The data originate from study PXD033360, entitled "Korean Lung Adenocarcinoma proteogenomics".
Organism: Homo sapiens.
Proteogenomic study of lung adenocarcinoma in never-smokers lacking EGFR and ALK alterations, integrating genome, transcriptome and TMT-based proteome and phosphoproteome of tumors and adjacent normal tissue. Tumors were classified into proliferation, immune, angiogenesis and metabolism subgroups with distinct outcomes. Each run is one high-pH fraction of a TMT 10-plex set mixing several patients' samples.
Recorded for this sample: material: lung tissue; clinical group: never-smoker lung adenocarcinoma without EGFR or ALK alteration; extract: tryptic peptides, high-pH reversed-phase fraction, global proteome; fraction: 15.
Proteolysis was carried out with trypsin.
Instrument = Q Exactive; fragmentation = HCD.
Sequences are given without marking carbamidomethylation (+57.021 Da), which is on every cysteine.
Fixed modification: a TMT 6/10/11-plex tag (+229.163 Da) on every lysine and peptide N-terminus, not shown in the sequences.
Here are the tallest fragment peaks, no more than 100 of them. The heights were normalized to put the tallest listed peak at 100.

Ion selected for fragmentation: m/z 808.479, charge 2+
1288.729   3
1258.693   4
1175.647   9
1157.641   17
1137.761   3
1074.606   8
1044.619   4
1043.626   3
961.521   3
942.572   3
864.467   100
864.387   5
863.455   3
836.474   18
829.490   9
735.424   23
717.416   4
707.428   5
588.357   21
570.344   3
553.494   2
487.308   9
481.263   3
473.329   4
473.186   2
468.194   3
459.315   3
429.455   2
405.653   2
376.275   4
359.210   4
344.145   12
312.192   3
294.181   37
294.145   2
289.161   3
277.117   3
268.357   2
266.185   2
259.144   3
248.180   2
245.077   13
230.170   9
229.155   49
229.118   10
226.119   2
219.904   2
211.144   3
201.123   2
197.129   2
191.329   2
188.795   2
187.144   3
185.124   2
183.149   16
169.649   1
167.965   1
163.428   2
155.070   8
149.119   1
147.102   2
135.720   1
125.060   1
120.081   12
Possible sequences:
  GSLTFEPLTLVPI | firm, 99%
Formula: C74[13C]4H127N14[15N]O21 | Calculated mass: 1614.9436 Da | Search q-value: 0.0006 | Protein match: Xaa-Pro aminopeptidase 1 (XPNPEP1, Q9NQW7) | Specificity: one end was not made by the enzyme
Matched peaks:
229.16 → y(2)
487.31 → b(3)
588.36 → b(4)
735.42 → b(5)
864.47 → b(6)
961.52 → b(7)
1074.61 → b(8)
1175.65 → b(9)
1288.73 → b(10)
211.14 → y(2)-H2O
570.34 → b(4)-H2O
717.42 → b(5)-H2O
1157.64 → b(9)-H2O
459.32 → a(3)
707.43 → a(5)
836.47 → a(6)
197.13 → internal-VP
201.12 → internal-SL
277.12 → internal-FE
294.18 → internal-PLT-H2O
312.19 → internal-PLT
120.08 → imm(F)
230.17 → whole tag